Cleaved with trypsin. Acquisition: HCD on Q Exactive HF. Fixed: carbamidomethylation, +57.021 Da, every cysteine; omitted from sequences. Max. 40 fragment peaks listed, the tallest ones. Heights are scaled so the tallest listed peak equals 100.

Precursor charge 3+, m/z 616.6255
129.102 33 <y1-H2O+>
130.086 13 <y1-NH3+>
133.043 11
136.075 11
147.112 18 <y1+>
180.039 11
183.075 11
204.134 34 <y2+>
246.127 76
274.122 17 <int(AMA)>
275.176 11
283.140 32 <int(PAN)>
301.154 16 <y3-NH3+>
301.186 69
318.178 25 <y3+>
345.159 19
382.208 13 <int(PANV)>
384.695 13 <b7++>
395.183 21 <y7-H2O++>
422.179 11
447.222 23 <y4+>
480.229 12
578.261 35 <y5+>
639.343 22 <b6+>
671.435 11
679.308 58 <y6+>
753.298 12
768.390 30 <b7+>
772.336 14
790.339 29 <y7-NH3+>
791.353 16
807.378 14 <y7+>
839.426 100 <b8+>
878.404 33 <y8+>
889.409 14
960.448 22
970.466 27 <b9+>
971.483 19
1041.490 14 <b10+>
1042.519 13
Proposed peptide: KPANVEEAMAQTMENGK
Match confidence: 99%
Also possible: none in contention
Formula: C75H126N22O28S2 | Monoisotopic mass: 1846.8553 Da | Explained intensity: 63% | Bond coverage: 11 of 16 | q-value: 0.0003 | Order taken from the database: K1-E6